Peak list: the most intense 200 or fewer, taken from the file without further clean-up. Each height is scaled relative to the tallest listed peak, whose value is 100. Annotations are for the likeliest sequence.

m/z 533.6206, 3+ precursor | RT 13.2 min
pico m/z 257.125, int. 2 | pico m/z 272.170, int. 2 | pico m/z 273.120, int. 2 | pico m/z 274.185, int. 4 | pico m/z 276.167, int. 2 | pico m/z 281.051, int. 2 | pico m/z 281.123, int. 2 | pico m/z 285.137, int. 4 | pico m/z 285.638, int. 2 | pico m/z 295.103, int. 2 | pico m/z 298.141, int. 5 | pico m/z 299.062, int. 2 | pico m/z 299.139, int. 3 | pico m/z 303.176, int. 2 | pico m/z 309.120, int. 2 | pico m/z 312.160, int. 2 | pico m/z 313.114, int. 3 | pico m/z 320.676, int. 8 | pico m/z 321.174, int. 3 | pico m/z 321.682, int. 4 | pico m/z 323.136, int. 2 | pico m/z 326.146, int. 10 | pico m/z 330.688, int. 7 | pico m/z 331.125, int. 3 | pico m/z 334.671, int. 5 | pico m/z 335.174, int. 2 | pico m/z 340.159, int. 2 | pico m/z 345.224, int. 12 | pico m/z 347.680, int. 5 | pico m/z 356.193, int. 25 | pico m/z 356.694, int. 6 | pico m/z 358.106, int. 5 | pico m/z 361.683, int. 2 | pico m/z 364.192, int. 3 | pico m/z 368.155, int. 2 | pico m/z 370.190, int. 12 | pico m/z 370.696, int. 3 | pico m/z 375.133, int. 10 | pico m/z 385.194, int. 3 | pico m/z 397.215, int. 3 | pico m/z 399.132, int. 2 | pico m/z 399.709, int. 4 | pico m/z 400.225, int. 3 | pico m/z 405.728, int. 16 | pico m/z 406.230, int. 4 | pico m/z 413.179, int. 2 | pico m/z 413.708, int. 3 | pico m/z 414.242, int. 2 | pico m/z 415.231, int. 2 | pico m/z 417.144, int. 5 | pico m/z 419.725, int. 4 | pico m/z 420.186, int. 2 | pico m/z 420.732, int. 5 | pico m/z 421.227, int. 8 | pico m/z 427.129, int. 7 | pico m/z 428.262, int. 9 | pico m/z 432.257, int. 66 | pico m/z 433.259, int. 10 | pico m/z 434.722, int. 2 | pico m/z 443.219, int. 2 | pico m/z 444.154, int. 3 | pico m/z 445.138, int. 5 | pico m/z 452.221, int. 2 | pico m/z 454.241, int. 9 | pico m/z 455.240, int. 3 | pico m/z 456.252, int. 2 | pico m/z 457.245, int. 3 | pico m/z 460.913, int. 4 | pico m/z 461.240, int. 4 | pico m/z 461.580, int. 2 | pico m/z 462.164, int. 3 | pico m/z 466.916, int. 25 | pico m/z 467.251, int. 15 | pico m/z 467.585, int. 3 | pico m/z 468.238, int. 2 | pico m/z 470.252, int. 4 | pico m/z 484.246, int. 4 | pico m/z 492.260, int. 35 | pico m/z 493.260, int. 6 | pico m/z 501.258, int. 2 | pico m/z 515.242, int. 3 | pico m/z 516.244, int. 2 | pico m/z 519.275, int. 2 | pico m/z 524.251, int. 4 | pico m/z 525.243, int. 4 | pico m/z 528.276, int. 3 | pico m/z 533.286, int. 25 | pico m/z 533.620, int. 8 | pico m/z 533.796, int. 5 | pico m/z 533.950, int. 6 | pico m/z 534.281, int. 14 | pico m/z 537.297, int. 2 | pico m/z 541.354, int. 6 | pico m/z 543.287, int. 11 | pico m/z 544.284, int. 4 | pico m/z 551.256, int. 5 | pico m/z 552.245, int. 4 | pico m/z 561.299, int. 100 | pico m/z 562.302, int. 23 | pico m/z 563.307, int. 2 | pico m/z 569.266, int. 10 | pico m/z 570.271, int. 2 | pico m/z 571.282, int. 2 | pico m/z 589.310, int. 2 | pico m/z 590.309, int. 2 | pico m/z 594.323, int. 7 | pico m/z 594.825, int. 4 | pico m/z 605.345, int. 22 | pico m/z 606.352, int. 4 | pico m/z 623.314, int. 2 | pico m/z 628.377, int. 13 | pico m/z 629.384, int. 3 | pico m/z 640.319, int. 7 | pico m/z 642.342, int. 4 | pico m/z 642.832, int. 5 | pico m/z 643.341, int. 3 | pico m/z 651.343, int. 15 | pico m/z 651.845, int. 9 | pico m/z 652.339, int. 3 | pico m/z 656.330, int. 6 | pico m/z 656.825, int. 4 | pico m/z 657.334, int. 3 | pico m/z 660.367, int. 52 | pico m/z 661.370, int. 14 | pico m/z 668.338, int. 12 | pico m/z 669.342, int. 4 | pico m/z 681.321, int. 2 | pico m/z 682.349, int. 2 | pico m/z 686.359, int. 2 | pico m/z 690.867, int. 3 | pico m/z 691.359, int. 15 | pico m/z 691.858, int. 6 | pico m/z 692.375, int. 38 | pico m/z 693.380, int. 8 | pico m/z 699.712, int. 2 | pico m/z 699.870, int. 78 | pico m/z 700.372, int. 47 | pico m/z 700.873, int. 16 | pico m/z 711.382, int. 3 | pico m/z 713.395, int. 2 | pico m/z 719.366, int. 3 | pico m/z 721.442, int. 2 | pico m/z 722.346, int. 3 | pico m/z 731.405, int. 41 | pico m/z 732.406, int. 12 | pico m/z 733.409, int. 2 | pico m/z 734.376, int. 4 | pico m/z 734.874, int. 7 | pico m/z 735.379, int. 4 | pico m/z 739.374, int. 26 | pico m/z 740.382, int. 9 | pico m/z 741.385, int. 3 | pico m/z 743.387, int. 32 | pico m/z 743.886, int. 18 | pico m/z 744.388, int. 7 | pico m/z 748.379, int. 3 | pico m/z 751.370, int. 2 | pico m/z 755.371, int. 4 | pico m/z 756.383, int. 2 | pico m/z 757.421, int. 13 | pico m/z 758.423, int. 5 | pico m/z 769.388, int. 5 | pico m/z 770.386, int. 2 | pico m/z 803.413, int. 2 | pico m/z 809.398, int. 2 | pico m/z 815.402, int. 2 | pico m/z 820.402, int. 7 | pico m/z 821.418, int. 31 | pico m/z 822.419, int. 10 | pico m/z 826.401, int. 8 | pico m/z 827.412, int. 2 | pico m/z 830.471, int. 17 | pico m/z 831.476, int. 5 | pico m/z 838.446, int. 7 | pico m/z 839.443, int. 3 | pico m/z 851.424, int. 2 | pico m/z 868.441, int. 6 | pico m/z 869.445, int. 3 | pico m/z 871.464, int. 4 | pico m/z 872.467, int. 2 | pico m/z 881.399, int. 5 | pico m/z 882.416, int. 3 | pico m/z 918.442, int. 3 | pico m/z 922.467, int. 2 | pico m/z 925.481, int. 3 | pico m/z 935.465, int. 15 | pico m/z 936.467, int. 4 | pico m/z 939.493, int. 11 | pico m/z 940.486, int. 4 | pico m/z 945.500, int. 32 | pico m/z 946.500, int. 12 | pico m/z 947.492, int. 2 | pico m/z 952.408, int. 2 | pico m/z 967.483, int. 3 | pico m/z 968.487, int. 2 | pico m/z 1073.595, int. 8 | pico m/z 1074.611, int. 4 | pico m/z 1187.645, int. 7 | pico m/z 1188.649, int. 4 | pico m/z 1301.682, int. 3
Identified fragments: 326.15: int PNN, 330.69: y(6)++, 345.22: y(3), 385.19: b(7)++, 413.18: int SPNN, 414.24: y(4)-H2O, 415.23: y(4)-NH3, 432.26: y(4), 433.26: y(4) isotope, 454.24: int PNNK, 455.24: int PNNK isotope, 461.24: b(9)-H2O++, 466.92: y(13)+++, 467.25: y(13)+++ isotope, 467.59: y(13)+++ 2nd isotope, 470.25: b(9)++, 533.62: precursor+++, 533.95: precursor+++ isotope, 537.30: y(10)++, 543.29: y(5)-H2O, 561.30: y(5), 562.30: y(5) isotope, 563.31: y(5) 2nd isotope, 569.27: int PNNKD, 570.27: int PNNKD isotope, 594.32: y(11)++, 594.83: y(11)++ isotope, 642.34: y(12)-H2O++, 642.83: y(12)-NH3++, 651.34: y(12)++, 651.85: y(12)++ isotope, 660.37: y(6), 661.37: y(6) isotope, 668.34: int PNNKDV, 669.34: int PNNKDV isotope, 690.87: y(13)-H2O++, 691.36: y(13)-NH3++, 691.86: y(13)-NH3++ isotope, 699.87: y(13)++, 700.37: y(13)++ isotope, 700.87: y(13)++ 2nd isotope, 713.40: y(7)-H2O, 731.41: y(7), 732.41: y(7) isotope, 733.41: y(7) 2nd isotope, 734.38: y(14)-H2O++, 734.87: y(14)-NH3++, 735.38: y(14)-NH3++ isotope, 741.39: a(7), 743.39: y(14)++, 743.89: y(14)++ isotope, 744.39: y(14)++ 2nd isotope, 751.37: b(7)-H2O, 769.39: b(7), 770.39: b(7) isotope, 830.47: y(8), 831.48: y(8) isotope, 851.42: b(8)-NH3, 922.47: b(9)-NH3, 939.49: b(9), 945.50: y(9), 946.50: y(9) isotope, 1073.60: y(10), 1187.65: y(11), 1188.65: y(11) isotope, 1301.68: y(12)
Best match: ISPNNKDVAVESVAR
ID confidence: near certain
PTMs: none
Formula: C67H115N21O24
Error: -1.5 ppm
Intensity explained: 55%
Bonds covered: 12 of 14
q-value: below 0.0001
Residues whose order the peaks leave open: V13-R15
Probable second peptide in the scan: MNESIAM(ox)VR, charge 2, m/z 533.75; its peaks: 274.19: y(2), 375.13: b(3), 462.16: b(4), 492.26: y(4), 605.35: y(5), 692.38: y(6), 821.42: y(7), 935.47: y(8)

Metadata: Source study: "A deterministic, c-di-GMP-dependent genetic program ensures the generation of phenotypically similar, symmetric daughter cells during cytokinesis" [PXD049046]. The sample comes from Myxococcus xanthus. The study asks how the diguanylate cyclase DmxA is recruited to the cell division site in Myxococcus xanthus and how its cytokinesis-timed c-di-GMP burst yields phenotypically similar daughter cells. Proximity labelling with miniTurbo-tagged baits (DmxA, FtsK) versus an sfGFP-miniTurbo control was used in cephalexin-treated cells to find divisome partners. Sample conditions: material: cells; treatment: biotin 100 µM and cephalexin 35 µg/ml; time: 4 h; medium: 1% CTT liquid medium; extract: streptavidin enrichment of biotinylated proteins, on-bead tryptic digest. For digestion, trypsin was used. MS/MS on Orbitrap Exploris 480, fragmentation by HCD.